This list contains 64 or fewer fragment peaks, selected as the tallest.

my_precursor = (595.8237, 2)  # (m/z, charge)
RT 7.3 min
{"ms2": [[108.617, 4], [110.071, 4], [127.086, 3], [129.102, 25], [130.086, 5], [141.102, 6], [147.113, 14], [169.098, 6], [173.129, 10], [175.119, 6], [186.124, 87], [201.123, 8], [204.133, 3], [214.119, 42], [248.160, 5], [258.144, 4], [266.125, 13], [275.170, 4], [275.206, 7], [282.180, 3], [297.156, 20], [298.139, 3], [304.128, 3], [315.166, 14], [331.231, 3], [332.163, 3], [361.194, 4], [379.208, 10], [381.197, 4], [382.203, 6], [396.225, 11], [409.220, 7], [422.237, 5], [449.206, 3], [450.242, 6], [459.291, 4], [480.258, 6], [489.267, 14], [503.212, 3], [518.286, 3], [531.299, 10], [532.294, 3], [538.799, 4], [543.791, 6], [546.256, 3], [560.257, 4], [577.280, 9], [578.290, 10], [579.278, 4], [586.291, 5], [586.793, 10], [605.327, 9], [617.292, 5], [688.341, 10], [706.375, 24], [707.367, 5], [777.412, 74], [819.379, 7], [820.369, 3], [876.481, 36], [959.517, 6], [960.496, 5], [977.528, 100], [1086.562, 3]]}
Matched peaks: y1 at 147.113, y2 at 275.206, y5 at 605.327, y6 at 706.375, y7 at 777.412, y8 at 876.481, y9 at 977.528, y9(2+) at 489.267, y10(2+) at 538.799, b2 at 214.119, b3 at 315.166, y1-H2O at 129.102, y1-NH3 at 130.086, y9-H2O at 959.517, y9-NH3 at 960.496, y9-H2O(2+) at 480.258, b3-H2O at 297.156, b3-NH3 at 298.139, b4-H2O at 396.225, a2 at 186.124, int(VT-CO) at 173.129, int(VT) at 201.123, int(EK) at 258.144
Top hit: NVTVATSNEKK [99%]
Modifications: none
Elemental formula: C49H87N15O19
Calculated monoisotopic mass: 1189.6303 Da
Precursor mass error: +2.2 ppm
Cleavages seen: 8 of 10
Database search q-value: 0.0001
Neutral mass: 1189.633 Da
Residues the ladder does not order: S7-E9

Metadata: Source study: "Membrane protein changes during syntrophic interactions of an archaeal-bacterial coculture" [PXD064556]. The study covers Nitratidesulfovibrio vulgaris str. Hildenborough and Methanococcus maripaludis S2. The proteins were cleaved with trypsin. Instrument: Orbitrap Exploris 480, HCD.